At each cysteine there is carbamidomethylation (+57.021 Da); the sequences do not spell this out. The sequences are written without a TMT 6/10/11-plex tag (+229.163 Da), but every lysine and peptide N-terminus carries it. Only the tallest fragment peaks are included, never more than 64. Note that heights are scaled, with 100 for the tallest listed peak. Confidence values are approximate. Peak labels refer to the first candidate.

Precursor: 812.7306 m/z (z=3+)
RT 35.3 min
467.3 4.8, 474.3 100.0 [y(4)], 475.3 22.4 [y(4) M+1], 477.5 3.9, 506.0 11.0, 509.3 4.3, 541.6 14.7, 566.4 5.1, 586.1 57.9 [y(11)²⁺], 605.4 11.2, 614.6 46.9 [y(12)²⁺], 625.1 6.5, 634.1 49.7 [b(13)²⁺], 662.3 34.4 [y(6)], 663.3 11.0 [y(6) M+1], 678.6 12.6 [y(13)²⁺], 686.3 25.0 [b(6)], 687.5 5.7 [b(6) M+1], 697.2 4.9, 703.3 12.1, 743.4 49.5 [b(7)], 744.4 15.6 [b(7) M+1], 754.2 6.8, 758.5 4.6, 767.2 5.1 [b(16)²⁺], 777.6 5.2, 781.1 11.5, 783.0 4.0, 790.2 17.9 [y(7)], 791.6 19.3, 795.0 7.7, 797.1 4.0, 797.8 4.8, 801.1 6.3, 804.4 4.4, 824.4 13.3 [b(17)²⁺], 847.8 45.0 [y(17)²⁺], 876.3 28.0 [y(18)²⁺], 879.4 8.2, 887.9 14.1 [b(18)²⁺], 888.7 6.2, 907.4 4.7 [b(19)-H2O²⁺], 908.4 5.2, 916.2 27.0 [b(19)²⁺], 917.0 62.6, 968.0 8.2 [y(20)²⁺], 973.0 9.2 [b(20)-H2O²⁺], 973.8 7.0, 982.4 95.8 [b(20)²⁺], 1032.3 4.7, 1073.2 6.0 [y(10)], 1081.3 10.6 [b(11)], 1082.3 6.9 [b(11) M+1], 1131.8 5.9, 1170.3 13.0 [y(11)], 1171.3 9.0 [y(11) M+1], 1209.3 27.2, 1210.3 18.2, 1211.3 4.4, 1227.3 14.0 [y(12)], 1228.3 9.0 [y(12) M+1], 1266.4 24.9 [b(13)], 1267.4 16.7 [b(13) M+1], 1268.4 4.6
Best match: GASGP[+15.9949]AGPP[+15.9949]GAQGPP[+15.9949]GLQGMP[+15.9949]GER (0.35) or anything else (0.65)

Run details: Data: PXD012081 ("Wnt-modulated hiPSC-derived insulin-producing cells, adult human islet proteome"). The material is from Homo sapiens. Digestion protease: trypsin. Fragmentation: CID; instrument: Orbitrap Fusion. Expect fragment mass errors of up to 0.5 m/z.